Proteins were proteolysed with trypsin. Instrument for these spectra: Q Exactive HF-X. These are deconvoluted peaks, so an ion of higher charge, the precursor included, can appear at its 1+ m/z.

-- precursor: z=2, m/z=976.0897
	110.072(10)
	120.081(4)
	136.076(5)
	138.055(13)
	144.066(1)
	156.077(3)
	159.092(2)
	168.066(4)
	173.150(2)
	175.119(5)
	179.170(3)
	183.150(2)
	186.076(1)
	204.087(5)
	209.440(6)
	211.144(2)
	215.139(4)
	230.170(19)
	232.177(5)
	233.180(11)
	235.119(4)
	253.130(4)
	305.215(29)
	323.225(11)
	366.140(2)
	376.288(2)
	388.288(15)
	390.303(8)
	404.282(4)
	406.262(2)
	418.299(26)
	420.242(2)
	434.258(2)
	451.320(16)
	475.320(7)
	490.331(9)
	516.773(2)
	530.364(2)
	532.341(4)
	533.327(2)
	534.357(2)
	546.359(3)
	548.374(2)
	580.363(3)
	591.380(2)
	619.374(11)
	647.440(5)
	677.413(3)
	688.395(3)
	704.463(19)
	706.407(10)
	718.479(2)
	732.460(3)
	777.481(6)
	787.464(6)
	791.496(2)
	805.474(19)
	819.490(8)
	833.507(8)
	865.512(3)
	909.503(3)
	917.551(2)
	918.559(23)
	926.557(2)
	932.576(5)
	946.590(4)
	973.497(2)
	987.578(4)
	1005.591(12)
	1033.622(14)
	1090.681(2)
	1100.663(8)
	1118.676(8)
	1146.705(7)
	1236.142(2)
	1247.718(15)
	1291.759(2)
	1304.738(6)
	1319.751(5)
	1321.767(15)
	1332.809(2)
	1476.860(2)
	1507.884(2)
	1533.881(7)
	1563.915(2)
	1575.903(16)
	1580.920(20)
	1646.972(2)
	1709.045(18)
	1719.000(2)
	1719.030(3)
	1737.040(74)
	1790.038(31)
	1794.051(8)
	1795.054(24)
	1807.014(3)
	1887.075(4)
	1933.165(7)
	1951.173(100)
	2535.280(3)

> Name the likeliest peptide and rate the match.
- (tmtpro)-LGGSSVISLEGK(tmtpro)PV (very high, 99%)

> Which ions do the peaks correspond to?
215.139 = y2 | 647.440 = y3 | 704.463 = y4 | 833.507 = y5 | 946.590 = y6 | 1033.622 = y7 | 1146.705 = y8 | 1332.809 = y10 | 1476.860 = y12 | 1533.881 = y13 | 418.299 = b1 | 475.320 = b2 | 532.341 = b3 | 619.374 = b4 | 706.407 = b5 | 805.474 = b6 | 918.559 = b7 | 1005.591 = b8 | 1118.676 = b9 | 1247.718 = b10 | 1304.738 = b11 | 1737.040 = b12 | 917.551 = b13++ | 688.395 = b5-H2O | 787.464 = b6-H2O | 987.578 = b8-H2O | 1100.663 = b9-H2O | 1719.030 = b12-H2O | 390.303 = a1 | 591.380 = a4 | 777.481 = a6 | 1090.681 = a9 | 1709.045 = a12 | 1951.173 = precursor | 732.460 = int. LEGK(tmtpro) | 305.215 = tag ion

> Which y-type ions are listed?
y2, y3, y4, y5, y6, y7, y8, y10, y12 and y13.